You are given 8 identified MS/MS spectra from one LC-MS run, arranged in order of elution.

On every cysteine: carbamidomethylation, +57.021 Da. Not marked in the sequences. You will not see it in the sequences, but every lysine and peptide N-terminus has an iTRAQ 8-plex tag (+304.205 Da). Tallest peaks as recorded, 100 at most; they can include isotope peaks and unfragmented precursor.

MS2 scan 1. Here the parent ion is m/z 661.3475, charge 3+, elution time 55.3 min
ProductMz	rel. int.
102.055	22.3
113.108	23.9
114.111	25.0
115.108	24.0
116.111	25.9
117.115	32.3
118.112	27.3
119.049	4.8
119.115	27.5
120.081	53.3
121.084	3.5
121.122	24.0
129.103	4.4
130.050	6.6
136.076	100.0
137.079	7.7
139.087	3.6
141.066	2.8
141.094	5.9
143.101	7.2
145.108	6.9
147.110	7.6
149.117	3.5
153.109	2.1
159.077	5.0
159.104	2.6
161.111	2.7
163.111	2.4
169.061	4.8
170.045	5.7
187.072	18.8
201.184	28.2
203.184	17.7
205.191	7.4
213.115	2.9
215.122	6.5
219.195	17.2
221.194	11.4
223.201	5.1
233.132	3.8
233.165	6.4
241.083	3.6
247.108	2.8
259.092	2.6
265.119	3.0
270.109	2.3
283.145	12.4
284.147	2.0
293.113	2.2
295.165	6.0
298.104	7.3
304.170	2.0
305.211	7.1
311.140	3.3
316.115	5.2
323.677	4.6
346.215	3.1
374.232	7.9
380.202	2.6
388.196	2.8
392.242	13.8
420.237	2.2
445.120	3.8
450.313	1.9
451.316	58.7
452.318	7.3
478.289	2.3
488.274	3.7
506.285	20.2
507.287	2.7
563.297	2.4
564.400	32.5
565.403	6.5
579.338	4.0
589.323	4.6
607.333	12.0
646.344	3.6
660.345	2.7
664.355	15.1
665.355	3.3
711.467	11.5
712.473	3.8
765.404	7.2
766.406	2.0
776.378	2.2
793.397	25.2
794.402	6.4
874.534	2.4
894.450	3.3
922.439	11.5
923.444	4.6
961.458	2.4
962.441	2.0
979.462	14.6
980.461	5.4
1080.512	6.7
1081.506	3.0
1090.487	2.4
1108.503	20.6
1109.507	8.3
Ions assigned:
136.076: Imm-Y
451.316: y1
564.400: y2
117.115: tag reporter
119.115: tag reporter
118.112: tag reporter
116.111: tag reporter
793.397: b5
114.111: tag reporter
115.108: tag reporter
121.122: tag reporter
113.108: tag reporter
102.055: Imm-E
1108.503: b8
506.285: b2
187.072: int GE
664.355: b4
979.462: b7
392.242: b1
283.145: int YF-CO
607.333: b3
922.439: b6
711.467: y3
1109.507: b8+i
137.079: Imm-Y+i
452.318: y1+i
298.104: int GEE-H2O
765.404: a5
305.211: cleaved tag
1080.512: a8
565.403: y2+i
794.402: b5+i
980.461: b7+i
316.115: int GEE
159.077: int TG
169.061: int GE-H2O
589.323: b3-H2O
923.444: b6+i
579.338: a3
712.473: y3+i
488.274: b2-H2O
241.083: int EE-H2O
646.344: b4-H2O
311.140: int YF
894.450: a6
665.355: b4+i
1081.506: a8+i
265.119: int EY-CO
141.066: int TG-H2O
507.287: b2+i
259.092: int EE
874.534: y4
961.458: b7-H2O
1090.487: b8-H2O
478.289: a2
293.113: int EY
284.147: int YF-CO+i
962.441: b7-NH3
766.406: a5+i
Likeliest peptide: SNTGEEGEYFLK (prob. 99%)

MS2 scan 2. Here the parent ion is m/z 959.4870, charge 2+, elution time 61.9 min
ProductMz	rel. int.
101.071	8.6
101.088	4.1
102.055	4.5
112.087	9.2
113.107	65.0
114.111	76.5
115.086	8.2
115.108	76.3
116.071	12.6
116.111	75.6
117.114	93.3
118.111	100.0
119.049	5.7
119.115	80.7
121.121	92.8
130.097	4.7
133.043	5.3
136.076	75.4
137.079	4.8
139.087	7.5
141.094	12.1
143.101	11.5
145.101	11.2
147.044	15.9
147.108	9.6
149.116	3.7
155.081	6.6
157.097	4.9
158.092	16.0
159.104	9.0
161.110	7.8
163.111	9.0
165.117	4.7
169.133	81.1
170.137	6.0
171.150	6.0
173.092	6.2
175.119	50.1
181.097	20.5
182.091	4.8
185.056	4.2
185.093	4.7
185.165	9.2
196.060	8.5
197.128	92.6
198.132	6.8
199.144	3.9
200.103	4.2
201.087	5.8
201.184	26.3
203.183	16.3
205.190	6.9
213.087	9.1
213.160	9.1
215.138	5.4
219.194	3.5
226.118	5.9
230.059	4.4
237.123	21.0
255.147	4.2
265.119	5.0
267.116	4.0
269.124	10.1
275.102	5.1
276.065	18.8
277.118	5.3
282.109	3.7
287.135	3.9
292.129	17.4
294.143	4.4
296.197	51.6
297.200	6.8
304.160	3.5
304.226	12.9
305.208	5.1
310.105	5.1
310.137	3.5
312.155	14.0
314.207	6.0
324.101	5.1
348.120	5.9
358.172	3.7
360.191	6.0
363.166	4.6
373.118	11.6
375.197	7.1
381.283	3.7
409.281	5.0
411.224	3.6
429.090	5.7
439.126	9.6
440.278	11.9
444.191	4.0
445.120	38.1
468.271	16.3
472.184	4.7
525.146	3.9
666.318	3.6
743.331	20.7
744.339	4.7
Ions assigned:
118.111: tag reporter
117.114: tag reporter
121.121: tag reporter
119.115: tag reporter
114.111: tag reporter
115.108: tag reporter
116.111: tag reporter
136.076: Imm-Y
113.107: tag reporter
296.197: int PVV
175.119: y1
743.331: b3
468.271: b1
158.092: y1-NH3
312.155: int DPV
440.278: a1
373.118: int CDP
112.087: Imm-R-NH3
101.071: Imm-Q
375.197: y3
297.200: int PVV+i
314.207: int VLT
133.043: Imm-C(cam)
305.208: cleaved tag
409.281: int PVVL
137.079: Imm-Y+i
472.184: int CDPV
744.339: b3+i
363.166: int YQA
102.055: Imm-E
287.135: y2-NH3
358.172: y3-NH3
666.318: y5
411.224: int DPVV
304.160: y2
Likeliest peptide: YCDPVVLTYQAER (prob. 99%)

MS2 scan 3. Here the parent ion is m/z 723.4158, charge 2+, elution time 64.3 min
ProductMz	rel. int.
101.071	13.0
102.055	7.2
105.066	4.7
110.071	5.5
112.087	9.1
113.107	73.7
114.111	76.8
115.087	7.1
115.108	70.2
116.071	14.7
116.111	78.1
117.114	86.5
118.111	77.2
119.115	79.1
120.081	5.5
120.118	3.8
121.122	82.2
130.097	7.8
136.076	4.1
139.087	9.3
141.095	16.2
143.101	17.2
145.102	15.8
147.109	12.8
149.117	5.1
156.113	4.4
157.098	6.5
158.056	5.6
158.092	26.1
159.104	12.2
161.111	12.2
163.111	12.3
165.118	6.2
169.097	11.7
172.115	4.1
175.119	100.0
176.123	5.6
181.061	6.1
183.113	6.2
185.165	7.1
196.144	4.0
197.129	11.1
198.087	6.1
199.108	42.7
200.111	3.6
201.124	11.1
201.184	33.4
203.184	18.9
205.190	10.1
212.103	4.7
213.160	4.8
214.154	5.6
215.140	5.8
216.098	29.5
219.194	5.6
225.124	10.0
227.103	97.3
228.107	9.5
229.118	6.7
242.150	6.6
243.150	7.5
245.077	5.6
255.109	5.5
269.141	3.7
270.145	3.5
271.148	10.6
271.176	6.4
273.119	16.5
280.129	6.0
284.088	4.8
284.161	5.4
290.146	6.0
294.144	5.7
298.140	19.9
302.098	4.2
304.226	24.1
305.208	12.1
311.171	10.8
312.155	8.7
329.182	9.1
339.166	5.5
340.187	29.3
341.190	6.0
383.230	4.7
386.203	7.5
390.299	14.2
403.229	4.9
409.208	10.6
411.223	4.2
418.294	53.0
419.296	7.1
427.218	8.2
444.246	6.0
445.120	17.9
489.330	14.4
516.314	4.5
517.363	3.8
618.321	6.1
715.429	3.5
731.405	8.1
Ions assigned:
175.119: y1
117.114: tag reporter
121.122: tag reporter
119.115: tag reporter
116.111: tag reporter
118.111: tag reporter
114.111: tag reporter
113.107: tag reporter
115.108: tag reporter
418.294: b1
340.187: int PEL
158.092: y1-NH3
298.140: int APE
273.119: y2-NH3
489.330: b2
390.299: a1
101.071: Imm-Q
305.208: cleaved tag
311.171: int LSQ-H2O
329.182: int LSQ
112.087: Imm-R-NH3
427.218: int PELS
731.405: y6
386.203: y3-NH3
102.055: Imm-E
419.296: b1+i
618.321: y5
280.129: int APE-H2O
341.190: int PEL+i
290.146: y2
176.123: y1+i
403.229: y3
411.223: int APEL
120.118: tag reporter
715.429: b4
Likeliest peptide: LAPELSQLDR (prob. 99%)

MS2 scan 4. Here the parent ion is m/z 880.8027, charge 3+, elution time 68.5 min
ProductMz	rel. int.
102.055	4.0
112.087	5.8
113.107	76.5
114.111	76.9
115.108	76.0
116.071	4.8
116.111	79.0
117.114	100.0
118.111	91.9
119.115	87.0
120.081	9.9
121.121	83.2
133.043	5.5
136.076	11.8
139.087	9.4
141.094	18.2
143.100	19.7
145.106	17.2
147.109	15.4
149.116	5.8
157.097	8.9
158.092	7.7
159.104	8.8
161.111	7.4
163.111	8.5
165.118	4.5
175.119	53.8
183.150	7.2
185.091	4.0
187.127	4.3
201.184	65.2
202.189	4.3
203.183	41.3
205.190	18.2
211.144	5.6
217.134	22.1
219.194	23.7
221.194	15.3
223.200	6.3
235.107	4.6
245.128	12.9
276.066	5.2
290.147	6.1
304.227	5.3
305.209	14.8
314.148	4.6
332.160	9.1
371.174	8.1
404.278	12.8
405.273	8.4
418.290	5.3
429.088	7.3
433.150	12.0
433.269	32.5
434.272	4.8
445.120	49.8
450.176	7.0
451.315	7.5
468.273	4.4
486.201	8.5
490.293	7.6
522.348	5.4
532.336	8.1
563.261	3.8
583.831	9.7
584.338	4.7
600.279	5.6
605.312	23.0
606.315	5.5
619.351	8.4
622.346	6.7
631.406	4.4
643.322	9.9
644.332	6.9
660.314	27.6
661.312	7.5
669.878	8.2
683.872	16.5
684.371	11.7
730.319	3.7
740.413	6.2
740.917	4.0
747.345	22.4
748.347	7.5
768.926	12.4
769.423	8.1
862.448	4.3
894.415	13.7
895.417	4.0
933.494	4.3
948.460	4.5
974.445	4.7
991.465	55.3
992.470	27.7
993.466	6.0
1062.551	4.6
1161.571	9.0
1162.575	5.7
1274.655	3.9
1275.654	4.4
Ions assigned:
117.114: tag reporter
118.111: tag reporter
119.115: tag reporter
121.121: tag reporter
116.111: tag reporter
114.111: tag reporter
113.107: tag reporter
115.108: tag reporter
991.465: y8
175.119: y1
433.269: b1
992.470: y8+i
660.314: y5
605.312: b3
747.345: y6
683.872: b7²⁺
305.209: cleaved tag
894.415: y7
768.926: b9²⁺
433.150: y3-NH3
684.371: b7²⁺+i
583.831: b5²⁺
332.160: int PFS
1161.571: y10
486.201: int PLCD
405.273: a1
619.351: b6²⁺
769.423: b9²⁺+i
371.174: int PLC
158.092: y1-NH3
490.293: b2
661.312: y5+i
748.347: y6+i
450.176: y3
740.413: b8²⁺
290.147: y2
993.466: y8+2i
112.087: Imm-R-NH3
1162.575: y10+i
606.315: b3+i
133.043: Imm-C(cam)
434.272: b1+i
974.445: y8-NH3
584.338: b5²⁺+i
314.148: int PFS-H2O
1275.654: y11+i
895.417: y7+i
740.917: b8²⁺+i
102.055: Imm-E
1274.655: y11
563.261: y4
730.319: y6-NH3
Likeliest peptide: QGDKEAELGLPFSPLCDR (prob. 99%)

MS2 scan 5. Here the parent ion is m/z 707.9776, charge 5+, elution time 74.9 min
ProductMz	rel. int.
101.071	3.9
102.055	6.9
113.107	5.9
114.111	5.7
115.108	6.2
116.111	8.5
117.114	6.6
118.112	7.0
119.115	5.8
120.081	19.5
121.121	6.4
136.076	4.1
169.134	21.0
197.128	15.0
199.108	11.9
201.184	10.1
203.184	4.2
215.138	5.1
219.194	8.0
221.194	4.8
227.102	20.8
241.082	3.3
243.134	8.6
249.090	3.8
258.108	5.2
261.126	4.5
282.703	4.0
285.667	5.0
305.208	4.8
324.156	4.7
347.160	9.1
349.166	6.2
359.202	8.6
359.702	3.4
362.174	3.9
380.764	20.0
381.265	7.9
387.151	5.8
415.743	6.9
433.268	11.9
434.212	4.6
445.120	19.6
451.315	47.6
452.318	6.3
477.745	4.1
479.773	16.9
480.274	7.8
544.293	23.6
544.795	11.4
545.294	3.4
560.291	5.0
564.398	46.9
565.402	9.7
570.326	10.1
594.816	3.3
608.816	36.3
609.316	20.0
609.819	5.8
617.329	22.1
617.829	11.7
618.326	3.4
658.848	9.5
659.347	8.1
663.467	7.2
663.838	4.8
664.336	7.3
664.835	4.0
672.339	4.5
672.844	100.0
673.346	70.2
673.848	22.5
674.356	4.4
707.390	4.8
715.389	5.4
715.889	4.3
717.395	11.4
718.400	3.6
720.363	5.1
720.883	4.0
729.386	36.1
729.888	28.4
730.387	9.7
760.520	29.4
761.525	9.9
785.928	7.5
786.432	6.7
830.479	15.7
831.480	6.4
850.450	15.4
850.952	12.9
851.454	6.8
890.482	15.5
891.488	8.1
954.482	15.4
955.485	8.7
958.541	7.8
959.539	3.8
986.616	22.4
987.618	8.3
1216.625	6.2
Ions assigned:
672.844: b8²⁺
673.346: b8²⁺+i
451.315: y1
564.398: y2
608.816: b7²⁺
729.386: b9²⁺
760.520: y4
729.888: b9²⁺+i
544.293: b6²⁺
673.848: b8²⁺+2i
986.616: y6
169.134: int PV-CO
227.102: int PE
380.764: y4²⁺
609.316: b7²⁺+i
479.773: b5²⁺
830.479: b4
850.450: b11²⁺
197.128: int PV
850.952: b11²⁺+i
433.268: b1
199.108: int TP
544.795: b6²⁺+i
717.395: b3
570.326: b2
761.525: y4+i
565.402: y2+i
730.387: b9²⁺+2i
359.202: b3²⁺
243.134: int LE
116.111: tag reporter
987.618: y6+i
381.265: y4²⁺+i
958.541: b5
480.274: b5²⁺+i
785.928: b10²⁺
664.336: b8-NH3²⁺
663.467: y3
118.112: tag reporter
415.743: b4²⁺
102.055: Imm-E
851.454: b11²⁺+2i
786.432: b10²⁺+i
117.114: tag reporter
121.121: tag reporter
831.480: b4+i
452.318: y1+i
1216.625: b7
115.108: tag reporter
113.107: tag reporter
387.151: int QEE
119.115: tag reporter
609.819: b7²⁺+2i
114.111: tag reporter
258.108: int QE
215.138: int LT
285.667: b2²⁺
663.838: b8-H2O²⁺
305.208: cleaved tag
324.156: int PEP
261.126: int M(+15.99)L
674.356: b8²⁺+3i
282.703: y2²⁺
664.835: b8-NH3²⁺+i
101.071: Imm-Q
362.174: int TM(+15.99)L
249.090: int TM(+15.99)
959.539: b5+i
718.400: b3+i
359.702: b3²⁺+i
545.294: b6²⁺+2i
Likeliest peptide: QHFIQEEQILEIDCTM(+15.99)LTPEPVLK (prob. 99%)

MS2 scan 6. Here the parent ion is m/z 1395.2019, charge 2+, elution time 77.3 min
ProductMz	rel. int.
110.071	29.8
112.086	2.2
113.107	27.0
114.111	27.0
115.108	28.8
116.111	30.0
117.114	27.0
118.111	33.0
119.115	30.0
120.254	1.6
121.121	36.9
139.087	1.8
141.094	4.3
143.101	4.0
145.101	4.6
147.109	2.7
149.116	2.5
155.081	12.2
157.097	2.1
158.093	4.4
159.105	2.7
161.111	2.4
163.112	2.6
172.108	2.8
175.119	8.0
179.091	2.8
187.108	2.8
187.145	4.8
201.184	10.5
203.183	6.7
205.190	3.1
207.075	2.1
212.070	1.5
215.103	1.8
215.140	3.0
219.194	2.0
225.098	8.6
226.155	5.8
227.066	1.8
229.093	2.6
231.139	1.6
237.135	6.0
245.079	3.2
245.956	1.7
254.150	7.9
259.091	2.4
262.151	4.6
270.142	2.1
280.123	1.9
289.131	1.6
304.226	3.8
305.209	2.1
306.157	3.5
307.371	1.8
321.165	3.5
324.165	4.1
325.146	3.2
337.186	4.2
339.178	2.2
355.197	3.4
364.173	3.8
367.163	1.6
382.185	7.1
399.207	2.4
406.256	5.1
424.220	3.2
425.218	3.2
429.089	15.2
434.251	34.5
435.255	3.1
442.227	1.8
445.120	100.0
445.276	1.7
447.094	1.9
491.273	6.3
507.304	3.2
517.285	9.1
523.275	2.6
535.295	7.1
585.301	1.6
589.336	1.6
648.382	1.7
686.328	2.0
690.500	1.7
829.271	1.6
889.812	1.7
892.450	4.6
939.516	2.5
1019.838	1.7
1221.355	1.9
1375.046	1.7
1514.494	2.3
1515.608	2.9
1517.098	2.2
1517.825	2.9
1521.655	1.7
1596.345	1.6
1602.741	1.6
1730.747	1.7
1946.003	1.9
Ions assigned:
121.121: tag reporter
434.251: b1
118.111: tag reporter
119.115: tag reporter
116.111: tag reporter
110.071: Imm-H
115.108: tag reporter
117.114: tag reporter
114.111: tag reporter
113.107: tag reporter
517.285: b2-H2O
175.119: y1
254.150: int PGV
535.295: b2
382.185: y3-NH3
406.256: a1
262.151: y2
892.450: b5
158.093: y1-NH3
324.165: int SVH
306.157: int SVH-H2O
355.197: int PGVT
507.304: a2
425.218: int TSVH
435.255: b1+i
939.516: y9
399.207: y3
112.086: Imm-R-NH3
305.209: cleaved tag
686.328: y6
442.227: int PGVTS
648.382: b3
585.301: y5
Likeliest peptide: ETIEDVEEM(+15.99)LNNLPGVTSVHSR (prob. 90%)

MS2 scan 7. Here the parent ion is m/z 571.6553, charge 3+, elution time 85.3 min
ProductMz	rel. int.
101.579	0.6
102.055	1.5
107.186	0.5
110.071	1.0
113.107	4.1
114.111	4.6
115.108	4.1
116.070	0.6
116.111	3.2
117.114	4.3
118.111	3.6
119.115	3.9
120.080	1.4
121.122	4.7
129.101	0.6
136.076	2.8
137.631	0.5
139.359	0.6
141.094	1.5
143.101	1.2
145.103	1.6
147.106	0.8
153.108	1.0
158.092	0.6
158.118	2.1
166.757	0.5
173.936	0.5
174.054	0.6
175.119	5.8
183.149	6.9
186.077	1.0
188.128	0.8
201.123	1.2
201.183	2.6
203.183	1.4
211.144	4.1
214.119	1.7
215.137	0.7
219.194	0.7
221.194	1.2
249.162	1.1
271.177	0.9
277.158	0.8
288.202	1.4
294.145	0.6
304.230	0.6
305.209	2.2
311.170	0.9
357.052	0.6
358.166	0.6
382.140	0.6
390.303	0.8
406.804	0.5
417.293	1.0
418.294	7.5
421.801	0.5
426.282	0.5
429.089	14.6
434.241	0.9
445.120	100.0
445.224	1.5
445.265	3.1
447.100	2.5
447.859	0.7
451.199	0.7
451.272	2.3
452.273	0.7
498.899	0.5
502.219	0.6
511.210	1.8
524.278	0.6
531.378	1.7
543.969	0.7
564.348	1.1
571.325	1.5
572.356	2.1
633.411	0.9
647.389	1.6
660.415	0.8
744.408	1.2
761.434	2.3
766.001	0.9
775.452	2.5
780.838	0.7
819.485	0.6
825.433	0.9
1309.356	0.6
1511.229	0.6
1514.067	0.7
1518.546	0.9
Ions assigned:
418.294: b1
175.119: y1
121.122: tag reporter
114.111: tag reporter
117.114: tag reporter
115.108: tag reporter
113.107: tag reporter
119.115: tag reporter
118.111: tag reporter
116.111: tag reporter
136.076: Imm-Y
775.452: b4
761.434: y6-CH4SO
451.272: y3
305.209: cleaved tag
531.378: b2
647.389: y5-CH4SO
102.055: Imm-E
288.202: y2
564.348: y4
434.241: y3-NH3
825.433: y6
271.177: y2-NH3
660.415: b3
390.303: a1
452.273: y3+i
158.092: y1-NH3
Likeliest peptide: ILEDLNM(+15.99)LYIR (prob. 90%)

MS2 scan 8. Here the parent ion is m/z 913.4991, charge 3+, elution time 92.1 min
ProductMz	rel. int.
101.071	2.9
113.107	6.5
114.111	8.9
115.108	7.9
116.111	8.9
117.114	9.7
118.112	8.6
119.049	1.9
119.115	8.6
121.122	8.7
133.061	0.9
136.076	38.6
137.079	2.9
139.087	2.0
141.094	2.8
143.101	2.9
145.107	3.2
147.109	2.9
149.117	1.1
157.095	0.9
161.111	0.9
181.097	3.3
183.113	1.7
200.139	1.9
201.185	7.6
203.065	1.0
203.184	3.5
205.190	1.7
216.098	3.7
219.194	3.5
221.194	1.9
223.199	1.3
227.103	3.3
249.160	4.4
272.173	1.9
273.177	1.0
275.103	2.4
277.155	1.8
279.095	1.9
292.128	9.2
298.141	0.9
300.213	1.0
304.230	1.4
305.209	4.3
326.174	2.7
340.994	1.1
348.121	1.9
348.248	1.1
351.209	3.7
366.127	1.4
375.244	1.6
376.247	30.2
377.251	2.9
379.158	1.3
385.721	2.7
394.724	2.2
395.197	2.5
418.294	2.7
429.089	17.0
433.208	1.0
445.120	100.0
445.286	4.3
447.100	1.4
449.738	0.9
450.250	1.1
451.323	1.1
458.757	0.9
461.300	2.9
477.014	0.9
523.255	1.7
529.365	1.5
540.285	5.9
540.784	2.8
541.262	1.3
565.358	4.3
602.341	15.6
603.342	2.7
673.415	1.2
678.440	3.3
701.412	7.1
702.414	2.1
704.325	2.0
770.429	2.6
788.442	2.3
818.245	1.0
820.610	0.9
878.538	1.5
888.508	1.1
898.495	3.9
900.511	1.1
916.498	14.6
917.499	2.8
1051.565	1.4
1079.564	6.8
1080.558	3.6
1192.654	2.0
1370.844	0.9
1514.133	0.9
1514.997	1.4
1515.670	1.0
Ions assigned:
136.076: Imm-Y
376.247: b1
602.341: b3
916.498: b6
117.114: tag reporter
114.111: tag reporter
116.111: tag reporter
121.122: tag reporter
118.112: tag reporter
119.115: tag reporter
115.108: tag reporter
701.412: b4
1079.564: b7
113.107: tag reporter
565.358: y2
305.209: cleaved tag
898.495: b6-H2O
1080.558: b7+i
678.440: y3
101.071: Imm-Q
377.251: b1+i
137.079: Imm-Y+i
917.499: b6+i
603.342: b3+i
326.174: int PEV
770.429: b5-H2O
788.442: b5
702.414: b4+i
704.325: int PEVSQY
1192.654: b8
348.121: int YDS-H2O
366.127: int YDS
1051.565: a7
379.158: int SQY
541.262: int PEVSQ
673.415: a4
348.248: a1
888.508: a6
133.061: y1
Likeliest peptide: APEVSQYIYQVYDSILKN (prob. 99%)

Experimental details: Source organism: Rattus rattus. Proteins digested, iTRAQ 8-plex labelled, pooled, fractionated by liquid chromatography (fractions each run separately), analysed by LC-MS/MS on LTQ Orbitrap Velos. Peptides were produced with trypsin as the protease. Run on LTQ Orbitrap Velos, fragmented with HCD.